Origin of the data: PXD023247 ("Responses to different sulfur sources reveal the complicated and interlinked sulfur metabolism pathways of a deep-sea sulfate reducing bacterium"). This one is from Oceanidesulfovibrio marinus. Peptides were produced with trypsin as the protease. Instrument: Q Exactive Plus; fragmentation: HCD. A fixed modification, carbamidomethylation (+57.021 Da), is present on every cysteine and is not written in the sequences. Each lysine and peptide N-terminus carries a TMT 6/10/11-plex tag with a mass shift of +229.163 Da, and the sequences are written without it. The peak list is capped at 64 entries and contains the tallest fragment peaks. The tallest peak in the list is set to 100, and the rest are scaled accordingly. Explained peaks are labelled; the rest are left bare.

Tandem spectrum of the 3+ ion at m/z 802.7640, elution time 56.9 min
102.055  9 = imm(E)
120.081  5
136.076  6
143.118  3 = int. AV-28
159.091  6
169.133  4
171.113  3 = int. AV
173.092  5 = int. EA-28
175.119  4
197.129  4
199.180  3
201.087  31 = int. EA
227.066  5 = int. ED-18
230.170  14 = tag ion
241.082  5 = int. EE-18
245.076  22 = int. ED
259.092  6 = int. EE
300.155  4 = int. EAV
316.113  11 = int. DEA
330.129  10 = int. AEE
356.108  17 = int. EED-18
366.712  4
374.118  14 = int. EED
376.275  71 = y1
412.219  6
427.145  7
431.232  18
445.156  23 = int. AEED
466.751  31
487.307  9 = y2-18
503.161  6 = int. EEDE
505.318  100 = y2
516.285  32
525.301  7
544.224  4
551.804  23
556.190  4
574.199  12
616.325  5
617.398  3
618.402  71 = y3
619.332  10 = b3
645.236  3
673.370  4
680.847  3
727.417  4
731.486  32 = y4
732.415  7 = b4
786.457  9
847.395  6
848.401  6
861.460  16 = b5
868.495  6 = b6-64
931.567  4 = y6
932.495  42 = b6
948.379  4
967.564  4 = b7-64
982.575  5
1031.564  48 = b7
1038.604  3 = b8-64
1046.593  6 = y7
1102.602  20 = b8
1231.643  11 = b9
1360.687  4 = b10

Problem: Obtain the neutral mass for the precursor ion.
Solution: 2405.270 Da, the result of (m/z minus 1.00728) times 3.

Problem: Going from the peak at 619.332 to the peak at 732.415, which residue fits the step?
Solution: Measured gap 113.083 versus residue mass 113.084: a match to leucine or isoleucine (L/I).

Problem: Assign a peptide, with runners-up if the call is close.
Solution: LEM(ox)LEAVAEEDEALLEK - 99%